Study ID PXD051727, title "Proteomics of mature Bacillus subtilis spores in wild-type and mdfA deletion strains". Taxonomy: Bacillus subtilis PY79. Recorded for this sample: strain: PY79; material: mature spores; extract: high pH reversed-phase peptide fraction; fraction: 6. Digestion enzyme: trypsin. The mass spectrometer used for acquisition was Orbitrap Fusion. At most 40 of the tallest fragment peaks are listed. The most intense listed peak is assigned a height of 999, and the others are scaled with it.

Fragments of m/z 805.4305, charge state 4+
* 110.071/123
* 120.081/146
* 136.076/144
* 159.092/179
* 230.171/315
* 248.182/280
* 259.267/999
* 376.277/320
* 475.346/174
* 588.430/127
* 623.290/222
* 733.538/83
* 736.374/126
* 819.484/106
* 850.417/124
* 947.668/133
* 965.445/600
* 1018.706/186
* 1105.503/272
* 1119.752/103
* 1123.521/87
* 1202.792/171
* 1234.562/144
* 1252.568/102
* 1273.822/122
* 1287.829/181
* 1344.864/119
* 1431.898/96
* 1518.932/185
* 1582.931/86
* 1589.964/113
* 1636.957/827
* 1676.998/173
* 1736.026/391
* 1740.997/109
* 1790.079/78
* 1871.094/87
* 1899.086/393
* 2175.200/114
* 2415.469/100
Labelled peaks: 136.08 [Y immonium]; 159.09 [W immonium]; 230.17 [intact tag]; 376.28 [y1]; 623.29 [b3]; 733.54 [y2]; 736.37 [b4]; 850.42 [b5]; 947.67 [y4]; 965.45 [b6]; 1018.71 [y5]; 1119.75 [y6]; 1202.79 [y7-CH4SO]; 1234.56 [b8-H2O]; 1252.57 [b8]; 1273.82 [y8-CH4SO]; 1344.86 [y9-CH4SO]; 1431.90 [y10-CH4SO]; 1518.93 [y11-CH4SO]; 1582.93 [y11]; 1589.96 [y12-CH4SO]; 1677.00 [y13-CH4SO]; 1741.00 [y13]; 1790.08 [y14-CH4SO]
Ranked matches:
1. [+229.1629]-DYDLNDWTLISASSAAM[+15.9949]TATLK[+229.1629]K[+229.1629] | 0.90
Error: -6.8 ppm; Share of listed intensity explained: 48%